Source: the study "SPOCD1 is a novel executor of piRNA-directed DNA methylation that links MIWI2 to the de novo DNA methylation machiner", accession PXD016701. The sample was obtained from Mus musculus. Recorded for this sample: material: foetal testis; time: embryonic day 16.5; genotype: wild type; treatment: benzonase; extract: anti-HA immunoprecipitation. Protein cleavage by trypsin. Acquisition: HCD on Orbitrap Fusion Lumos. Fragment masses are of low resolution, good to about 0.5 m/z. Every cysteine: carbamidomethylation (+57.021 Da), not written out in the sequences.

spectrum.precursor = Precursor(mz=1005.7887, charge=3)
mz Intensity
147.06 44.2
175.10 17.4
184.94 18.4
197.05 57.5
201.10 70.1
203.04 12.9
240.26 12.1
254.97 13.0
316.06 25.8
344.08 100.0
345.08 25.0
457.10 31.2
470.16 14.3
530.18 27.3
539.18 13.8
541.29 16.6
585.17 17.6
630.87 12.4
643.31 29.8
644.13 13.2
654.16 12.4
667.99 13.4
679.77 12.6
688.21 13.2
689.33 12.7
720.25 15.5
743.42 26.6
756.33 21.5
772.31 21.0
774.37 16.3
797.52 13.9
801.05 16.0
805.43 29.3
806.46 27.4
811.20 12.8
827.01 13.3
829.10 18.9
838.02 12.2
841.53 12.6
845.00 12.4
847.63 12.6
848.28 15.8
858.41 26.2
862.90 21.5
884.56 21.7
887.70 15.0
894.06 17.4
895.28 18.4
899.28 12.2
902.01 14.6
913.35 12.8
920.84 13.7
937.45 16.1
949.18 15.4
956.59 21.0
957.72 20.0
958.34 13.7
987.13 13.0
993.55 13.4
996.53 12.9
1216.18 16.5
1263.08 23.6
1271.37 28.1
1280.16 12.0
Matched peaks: y1 +R = 175.10, y4 +NQL = 530.18, y5 +L = 643.31, y6 +L = 756.33, y13++ = 772.31, y14++ +G = 801.05, y15++ +D = 858.41, y16++ +A = 894.06, y19++ +AGA = 993.55, y23++ = 1216.18, y24++ +Q = 1280.16, b3 +[Acetyl]-TAE = 344.08, b4 +L = 457.10, b5 +Q = 585.17, b16++ = 805.43, b2-H2O = 197.05, a3 = 316.06, b7-NH3 or y23+++ = 811.20, y18++ or y27+++ = 958.34, y5 M+1 = 644.13
Call: [Acetyl]-TAELQQDDSAGAADGHGSSCQMLLNQLR, 0.99
Monoisotopic mass: 3014.3458 Da; Explained intensity: 40%; Bond coverage: 13 of 27; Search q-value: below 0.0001; Species: Mus musculus; Measured neutral mass: 3014.344 Da; Residues the ladder does not order: T1-E3, Q6-S9, A10-A12, G17-M22, N25-L27